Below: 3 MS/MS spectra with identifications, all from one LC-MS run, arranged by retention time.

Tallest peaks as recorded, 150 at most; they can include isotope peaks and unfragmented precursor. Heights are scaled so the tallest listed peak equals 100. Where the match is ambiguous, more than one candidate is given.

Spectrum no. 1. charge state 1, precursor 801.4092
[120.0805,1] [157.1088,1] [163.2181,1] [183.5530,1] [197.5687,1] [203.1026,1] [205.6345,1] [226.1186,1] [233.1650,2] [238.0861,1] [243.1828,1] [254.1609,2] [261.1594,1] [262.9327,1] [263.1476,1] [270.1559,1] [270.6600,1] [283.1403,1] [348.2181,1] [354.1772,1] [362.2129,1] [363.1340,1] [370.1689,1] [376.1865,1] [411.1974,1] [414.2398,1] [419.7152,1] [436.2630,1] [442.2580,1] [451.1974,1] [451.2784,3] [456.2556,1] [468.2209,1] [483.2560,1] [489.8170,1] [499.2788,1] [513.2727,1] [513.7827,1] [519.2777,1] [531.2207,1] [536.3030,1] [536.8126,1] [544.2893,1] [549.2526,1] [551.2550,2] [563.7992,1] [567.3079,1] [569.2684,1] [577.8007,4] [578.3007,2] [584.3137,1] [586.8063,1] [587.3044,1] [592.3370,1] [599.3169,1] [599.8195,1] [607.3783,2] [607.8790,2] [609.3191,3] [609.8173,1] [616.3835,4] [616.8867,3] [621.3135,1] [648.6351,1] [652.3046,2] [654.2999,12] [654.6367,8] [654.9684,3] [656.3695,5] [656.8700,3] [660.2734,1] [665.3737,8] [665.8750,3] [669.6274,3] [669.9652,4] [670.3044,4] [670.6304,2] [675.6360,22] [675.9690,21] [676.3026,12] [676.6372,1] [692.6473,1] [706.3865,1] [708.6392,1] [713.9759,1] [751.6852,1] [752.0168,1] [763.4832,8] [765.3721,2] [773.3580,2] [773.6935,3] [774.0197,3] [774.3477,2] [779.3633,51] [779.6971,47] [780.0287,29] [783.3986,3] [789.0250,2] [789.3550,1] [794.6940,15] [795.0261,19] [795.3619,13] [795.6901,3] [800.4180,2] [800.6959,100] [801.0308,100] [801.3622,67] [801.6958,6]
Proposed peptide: GPQAGGTTL
Probability: 90%
Close rivals: nothing close
Precursor mass error: -1.1 ppm; Intensity explained: 2%; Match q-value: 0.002
Identified fragments: 519.2777 = y_6, 283.1403 = b_3 +GPQ, 354.1772 = b_4 +A, 411.1974 = b_5 +G, 468.2209 = b_6 +G, 569.2684 = b_7 +T, 451.1974 = b_6-NH3, 551.2550 = b_7-H2O, 652.3046 = b_8-H2O, 783.3986 = prec-H2O

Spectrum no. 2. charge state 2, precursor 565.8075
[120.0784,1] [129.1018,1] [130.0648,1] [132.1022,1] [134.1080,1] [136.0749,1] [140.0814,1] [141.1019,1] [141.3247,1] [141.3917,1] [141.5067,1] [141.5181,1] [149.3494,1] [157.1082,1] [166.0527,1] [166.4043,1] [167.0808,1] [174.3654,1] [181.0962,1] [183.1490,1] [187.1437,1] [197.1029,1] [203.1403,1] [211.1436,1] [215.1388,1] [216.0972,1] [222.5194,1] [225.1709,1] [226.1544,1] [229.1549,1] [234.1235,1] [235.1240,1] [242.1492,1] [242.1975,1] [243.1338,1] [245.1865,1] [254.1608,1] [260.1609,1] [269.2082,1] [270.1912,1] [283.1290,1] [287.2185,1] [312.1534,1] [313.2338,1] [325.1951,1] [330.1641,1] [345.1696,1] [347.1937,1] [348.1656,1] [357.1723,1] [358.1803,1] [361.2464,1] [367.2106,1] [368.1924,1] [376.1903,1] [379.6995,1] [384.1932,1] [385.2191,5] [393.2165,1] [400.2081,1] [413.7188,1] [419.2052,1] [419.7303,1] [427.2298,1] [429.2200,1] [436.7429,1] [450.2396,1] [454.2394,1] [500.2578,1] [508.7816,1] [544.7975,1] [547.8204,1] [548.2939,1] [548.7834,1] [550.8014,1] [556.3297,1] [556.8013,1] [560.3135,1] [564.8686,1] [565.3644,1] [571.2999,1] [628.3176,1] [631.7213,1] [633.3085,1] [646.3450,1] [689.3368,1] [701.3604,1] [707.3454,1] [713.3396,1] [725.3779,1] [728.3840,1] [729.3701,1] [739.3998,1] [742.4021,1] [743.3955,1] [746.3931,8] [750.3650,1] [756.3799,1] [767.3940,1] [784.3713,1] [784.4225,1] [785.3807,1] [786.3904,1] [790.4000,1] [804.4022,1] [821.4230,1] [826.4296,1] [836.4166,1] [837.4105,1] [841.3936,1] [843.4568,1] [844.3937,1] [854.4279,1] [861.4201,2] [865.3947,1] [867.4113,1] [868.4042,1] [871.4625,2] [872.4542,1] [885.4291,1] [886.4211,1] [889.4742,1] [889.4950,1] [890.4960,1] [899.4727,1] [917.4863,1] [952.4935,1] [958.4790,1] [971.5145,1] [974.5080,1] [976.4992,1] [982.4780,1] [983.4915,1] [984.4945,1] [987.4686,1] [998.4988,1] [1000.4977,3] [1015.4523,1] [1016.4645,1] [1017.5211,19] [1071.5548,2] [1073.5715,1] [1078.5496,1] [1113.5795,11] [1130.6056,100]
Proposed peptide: RIDWGRSQL
Probability: 90%
Close rivals: nothing close
Precursor mass error: +1.1 ppm; Intensity explained: 69%; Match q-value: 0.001
Identified fragments: 132.1022 = y_1 +L, 260.1609 = y_2 +Q, 347.1937 = y_3 +S, 560.3135 = y_5 +GR, 746.3931 = y_6 +W, 861.4201 = y_7 +D, 974.5080 = y_8 +I, 270.1912 = b_2 +RI, 385.2191 = b_3 +D, 571.2999 = b_4 +W, 628.3176 = b_5 +G, 784.4225 = b_6 +R, 871.4625 = b_7 +S, 500.2578 = b_8 2+ +Q, 242.1492 = y_2-H2O, 243.1338 = y_2-NH3, 330.1641 = y_3-NH3, 728.3840 = y_6-H2O, 729.3701 = y_6-NH3, 844.3937 = y_7-NH3, 367.2106 = b_3-H2O, 368.1924 = b_3-NH3, 767.3940 = b_6-NH3, 854.4279 = b_7-NH3, 427.2298 = b_7-H2O 2+, 982.4780 = b_8-NH3, 242.1975 = a_2, 843.4568 = a_7, 556.8013 = prec-H2O 2+, 1130.6056 = prec

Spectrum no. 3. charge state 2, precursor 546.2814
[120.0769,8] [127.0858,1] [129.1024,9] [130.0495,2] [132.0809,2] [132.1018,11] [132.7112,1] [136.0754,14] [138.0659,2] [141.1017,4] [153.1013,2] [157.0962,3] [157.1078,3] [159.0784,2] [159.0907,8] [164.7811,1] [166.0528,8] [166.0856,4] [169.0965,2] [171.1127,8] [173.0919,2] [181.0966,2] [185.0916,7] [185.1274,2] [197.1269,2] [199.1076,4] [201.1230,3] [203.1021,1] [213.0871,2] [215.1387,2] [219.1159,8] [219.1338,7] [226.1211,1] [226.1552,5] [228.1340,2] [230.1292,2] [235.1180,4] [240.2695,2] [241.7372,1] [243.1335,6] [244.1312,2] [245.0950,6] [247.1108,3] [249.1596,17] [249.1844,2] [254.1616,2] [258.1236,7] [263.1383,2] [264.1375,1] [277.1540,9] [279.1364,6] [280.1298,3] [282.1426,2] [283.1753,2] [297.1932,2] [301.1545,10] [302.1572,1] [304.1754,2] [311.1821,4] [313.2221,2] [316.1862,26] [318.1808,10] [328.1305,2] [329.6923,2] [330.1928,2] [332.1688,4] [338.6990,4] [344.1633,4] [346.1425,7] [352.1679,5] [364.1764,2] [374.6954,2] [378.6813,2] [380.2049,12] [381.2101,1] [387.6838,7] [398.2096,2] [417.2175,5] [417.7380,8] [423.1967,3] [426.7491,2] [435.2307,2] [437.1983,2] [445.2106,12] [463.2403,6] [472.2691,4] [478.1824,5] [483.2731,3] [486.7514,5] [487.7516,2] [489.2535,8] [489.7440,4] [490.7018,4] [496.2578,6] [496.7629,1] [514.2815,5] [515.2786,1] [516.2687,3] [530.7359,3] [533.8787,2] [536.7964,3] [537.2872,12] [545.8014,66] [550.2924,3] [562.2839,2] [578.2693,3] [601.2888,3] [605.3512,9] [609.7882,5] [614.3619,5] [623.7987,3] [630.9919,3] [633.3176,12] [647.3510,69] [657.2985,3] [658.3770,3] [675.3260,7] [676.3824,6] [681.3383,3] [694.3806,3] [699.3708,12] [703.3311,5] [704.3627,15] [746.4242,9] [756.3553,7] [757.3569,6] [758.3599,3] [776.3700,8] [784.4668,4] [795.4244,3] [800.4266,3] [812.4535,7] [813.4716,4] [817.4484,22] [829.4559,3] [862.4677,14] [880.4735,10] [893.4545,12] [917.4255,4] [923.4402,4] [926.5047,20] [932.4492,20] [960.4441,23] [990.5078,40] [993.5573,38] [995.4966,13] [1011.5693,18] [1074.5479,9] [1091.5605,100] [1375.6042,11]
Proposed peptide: TPM(+15.99)VPPHPSL
Probability: 99%
Close rivals: nothing close
Precursor mass error: +0.1 ppm; Intensity explained: 34%; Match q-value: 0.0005
Identified fragments: 132.1018 = y_1 +L, 219.1338 = y_2 +S, 316.1862 = y_3 +P, 550.2924 = y_5 +PH, 647.3510 = y_6 +P, 746.4242 = y_7 +V, 893.4545 = y_8 +M(+15.99), 990.5078 = y_9 +P, 199.1076 = b_2 +TP, 346.1425 = b_3 +M(+15.99), 445.2106 = b_4 +V, 776.3700 = b_7 +PPH, 201.1230 = y_2-H2O, 435.2307 = y_4-H2O, 829.4559 = y_8-CH4SO, 926.5047 = y_9-CH4SO, 486.7514 = y_9-H2O 2+, 181.0966 = b_2-H2O, 282.1426 = b_3-CH4SO, 328.1305 = b_3-H2O, 381.2101 = b_4-CH4SO, 171.1127 = a_2, 417.2175 = a_4, 514.2815 = prec-CH4SO 2+, 1091.5605 = prec, 332.1688 = internal PPH, 344.1633 = internal PM(+15.99)V, 675.3260 = internal PM(+15.99)VPPH

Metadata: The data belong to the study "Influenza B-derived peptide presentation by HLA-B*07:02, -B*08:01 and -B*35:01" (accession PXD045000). Taxon: Homo sapiens. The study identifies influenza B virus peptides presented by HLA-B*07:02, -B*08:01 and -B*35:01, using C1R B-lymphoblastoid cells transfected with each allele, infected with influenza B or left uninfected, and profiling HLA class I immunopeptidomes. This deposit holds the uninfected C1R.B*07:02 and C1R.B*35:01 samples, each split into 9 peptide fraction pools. Experimental condition: strain: C1R.B*07:02; material: B-lymphoblastoid cells; genotype: transfected with HLA-B*07:02; treatment: uninfected; extract: HLA class I peptides immunopurified with W6/32 antibody; fraction: pool 7. Digestion enzyme: none used. Instrument | Q Exactive.